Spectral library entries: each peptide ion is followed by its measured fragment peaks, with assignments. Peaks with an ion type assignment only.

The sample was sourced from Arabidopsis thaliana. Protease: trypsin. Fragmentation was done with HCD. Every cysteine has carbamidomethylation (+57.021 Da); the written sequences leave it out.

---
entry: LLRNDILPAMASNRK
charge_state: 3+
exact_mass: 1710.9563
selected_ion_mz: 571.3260
masses: [147.11, 199.18, 306.68, 437.73, 456.25, 499.26, 504.29, 575.33, 612.35, 706.37, 725.43, 777.40, 810.52, 838.51, 874.46]
heights: [18.3, 7.1, 11.9, 13.9, 15.4, 8.3, 15.7, 29.1, 100.0, 44.4, 82.0, 32.1, 24.3, 49.2, 71.2]
assignment: ["y1", "a2", "b5^2", "y8^2", "int NDIL", "int LRND", "y4", "y5", "b5", "y6", "b6", "y7", "a7", "b7", "y8"]
Confidence: secure, 99%